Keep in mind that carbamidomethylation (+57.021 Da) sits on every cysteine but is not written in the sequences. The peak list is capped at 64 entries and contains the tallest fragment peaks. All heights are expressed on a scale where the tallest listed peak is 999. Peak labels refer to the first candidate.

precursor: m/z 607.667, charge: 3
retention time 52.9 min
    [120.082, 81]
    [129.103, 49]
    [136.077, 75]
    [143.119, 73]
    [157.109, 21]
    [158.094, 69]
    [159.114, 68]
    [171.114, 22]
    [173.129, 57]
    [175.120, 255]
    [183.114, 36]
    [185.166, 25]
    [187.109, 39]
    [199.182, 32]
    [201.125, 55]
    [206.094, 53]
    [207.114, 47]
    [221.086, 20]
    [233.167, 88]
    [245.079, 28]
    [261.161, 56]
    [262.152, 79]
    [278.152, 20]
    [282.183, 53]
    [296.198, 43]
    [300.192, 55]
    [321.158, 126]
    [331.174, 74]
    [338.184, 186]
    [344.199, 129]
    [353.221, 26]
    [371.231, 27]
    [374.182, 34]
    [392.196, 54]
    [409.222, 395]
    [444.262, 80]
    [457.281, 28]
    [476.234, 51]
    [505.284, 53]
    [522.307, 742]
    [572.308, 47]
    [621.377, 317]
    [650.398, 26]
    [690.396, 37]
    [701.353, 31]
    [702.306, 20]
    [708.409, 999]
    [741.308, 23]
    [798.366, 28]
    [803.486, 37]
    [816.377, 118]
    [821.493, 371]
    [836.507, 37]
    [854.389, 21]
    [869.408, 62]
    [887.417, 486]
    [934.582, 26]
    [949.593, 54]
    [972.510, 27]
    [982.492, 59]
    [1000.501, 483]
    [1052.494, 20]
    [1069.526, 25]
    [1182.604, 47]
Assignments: {"175.120": "y_1", "338.184": "y_2", "409.222": "y_3", "522.307": "y_4", "621.377": "y_5", "708.409": "y_6", "821.493": "y_7", "934.582": "y_8", "457.281": "b_5", "572.308": "b_6", "701.353": "b_7", "816.377": "b_8", "887.417": "b_9", "1000.501": "b_10", "157.109": "y_1-H2O", "158.094": "y_1-NH3", "321.158": "y_2-NH3", "392.196": "y_3-NH3", "505.284": "y_4-NH3", "690.396": "y_6-H2O", "803.486": "y_7-H2O", "282.183": "b_3-NH3", "798.366": "b_8-H2O", "869.408": "b_9-H2O", "982.492": "b_10-H2O", "1182.604": "b_12-H2O", "972.510": "a_10", "143.119": "internal-GL-CO", "159.114": "internal-SV-CO", "171.114": "internal-GL", "173.129": "internal-IS-CO", "183.114": "internal-IS-H2O", "187.109": "internal-SV", "201.125": "internal-IS", "245.079": "internal-DE", "300.192": "internal-ISV", "371.231": "internal-SVLA", "136.077": "immonium Y"}
Plausible peptides:
  KGLGTDEDAIISVLAYR [high, 99%]
Molecular formula: C80H133N21O27 | Calculated mass: 1819.9680 Da | Explained intensity: 82% | Cleavages seen: 12 of 16 | Source protein: Annexin A4 (ANXA4, P09525) | Order not fixed by the main ion series: K1-T5

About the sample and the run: organism=Homo sapiens. Frag. method: HCD.